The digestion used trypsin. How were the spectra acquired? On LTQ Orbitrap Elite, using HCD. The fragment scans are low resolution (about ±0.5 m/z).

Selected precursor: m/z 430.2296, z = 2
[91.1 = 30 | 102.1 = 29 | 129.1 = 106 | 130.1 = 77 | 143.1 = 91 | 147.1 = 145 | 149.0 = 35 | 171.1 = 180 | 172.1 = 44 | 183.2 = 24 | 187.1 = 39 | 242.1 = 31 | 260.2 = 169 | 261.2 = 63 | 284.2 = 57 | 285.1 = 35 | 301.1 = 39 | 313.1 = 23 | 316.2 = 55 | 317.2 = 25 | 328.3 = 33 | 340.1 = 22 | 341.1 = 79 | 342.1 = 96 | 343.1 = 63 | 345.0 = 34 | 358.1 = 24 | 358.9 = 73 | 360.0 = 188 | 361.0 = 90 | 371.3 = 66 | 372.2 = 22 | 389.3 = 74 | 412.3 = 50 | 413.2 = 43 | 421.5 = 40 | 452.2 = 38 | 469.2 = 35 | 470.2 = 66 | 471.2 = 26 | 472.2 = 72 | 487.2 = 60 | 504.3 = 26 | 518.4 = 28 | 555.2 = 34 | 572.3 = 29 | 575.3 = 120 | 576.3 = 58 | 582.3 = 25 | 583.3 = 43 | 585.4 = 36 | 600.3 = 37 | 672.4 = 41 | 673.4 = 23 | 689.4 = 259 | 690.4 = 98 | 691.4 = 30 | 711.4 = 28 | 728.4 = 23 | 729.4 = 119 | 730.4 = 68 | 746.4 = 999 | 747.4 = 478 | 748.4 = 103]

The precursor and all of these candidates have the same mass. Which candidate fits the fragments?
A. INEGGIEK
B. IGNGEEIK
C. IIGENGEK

Answer: B
Tally of matched b and y ions: 5 for A, 13 for B and 6 for C.

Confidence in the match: very strong, 99%
Interpreted peaks: y1-H2O = 129.1, a2 = 143.1, y1 = 147.1, b2 = 171.1, y2 = 260.2, b4 = 342.1, y3-H2O = 371.3, y3 = 389.3, b5 = 471.2, y4 = 518.4, a6 = 572.3, y5 = 575.3, y5 M+1 = 576.3, b6-H2O = 582.3, b6-NH3 = 583.3, b6 = 600.3, y6-NH3 = 672.4, y6-NH3 M+1 = 673.4, y6 = 689.4, y6 M+1 = 690.4, y7-H2O = 728.4, y7-NH3 = 729.4, y7-NH3 M+1 = 730.4, y7 = 746.4, y7 M+1 = 747.4